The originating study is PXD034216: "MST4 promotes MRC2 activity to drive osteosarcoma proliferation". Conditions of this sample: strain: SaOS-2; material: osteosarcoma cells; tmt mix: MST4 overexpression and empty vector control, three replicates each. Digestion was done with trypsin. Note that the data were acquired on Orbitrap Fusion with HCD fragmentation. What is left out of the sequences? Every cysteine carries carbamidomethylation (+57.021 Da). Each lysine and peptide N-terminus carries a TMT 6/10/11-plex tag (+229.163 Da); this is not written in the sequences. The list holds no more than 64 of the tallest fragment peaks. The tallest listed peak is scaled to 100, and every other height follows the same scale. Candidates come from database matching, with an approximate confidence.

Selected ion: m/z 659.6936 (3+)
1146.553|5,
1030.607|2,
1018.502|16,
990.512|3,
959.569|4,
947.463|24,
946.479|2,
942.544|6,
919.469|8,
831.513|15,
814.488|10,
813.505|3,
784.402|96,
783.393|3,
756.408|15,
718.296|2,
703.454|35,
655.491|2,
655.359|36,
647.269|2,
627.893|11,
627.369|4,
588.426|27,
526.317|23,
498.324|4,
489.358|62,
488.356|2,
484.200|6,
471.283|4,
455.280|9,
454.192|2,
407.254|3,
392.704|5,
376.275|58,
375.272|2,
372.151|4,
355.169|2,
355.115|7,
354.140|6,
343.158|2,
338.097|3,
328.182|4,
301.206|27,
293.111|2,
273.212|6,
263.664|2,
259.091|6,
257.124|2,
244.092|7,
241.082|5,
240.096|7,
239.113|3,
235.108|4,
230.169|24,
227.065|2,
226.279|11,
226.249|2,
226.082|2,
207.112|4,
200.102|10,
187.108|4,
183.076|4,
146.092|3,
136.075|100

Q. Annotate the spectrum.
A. y1 +K at 376.275; y2 +L at 489.358; y3 +V at 588.426; y4 +D at 703.454; y5 +Q at 831.513; y6 +Q at 959.569; y7 +A at 1030.607; b1 +A at 301.206; b3 +PG at 455.280; b4 +A at 526.317; b5 +E at 655.359; b6 +E at 784.402; b7 +Y at 947.463; b8 +A at 1018.502; b9 +Q at 1146.553; y5-H2O at 813.505; y5-NH3 at 814.488; y5-H2O^2+ at 407.254; y6-NH3 at 942.544; y6-H2O^2+ at 471.283; a1 at 273.212; a4 at 498.324; a6 at 756.408; a7 at 919.469; a8 at 990.512; internal AQ at 200.102; internal YA-CO at 207.112; internal YA at 235.108; internal EE-H2O at 241.082; internal QD at 244.092; internal QQ at 257.124; internal EE at 259.091; internal EY at 293.111; internal QDV at 343.158; internal QQD at 372.151; internal PGAEE at 484.200; internal PGAEEY at 647.269; imm. Y at 136.075; whole tag at 230.169

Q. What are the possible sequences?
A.
1. APGAEEYAQQDVLK | high, 99%

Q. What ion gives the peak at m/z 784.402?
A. The ion at m/z 784.402 is b6, corresponding to the first 6 residues (APGAEE), charge 1+.

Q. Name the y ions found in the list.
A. y1, y2, y3, y4, y5, y6 and y7.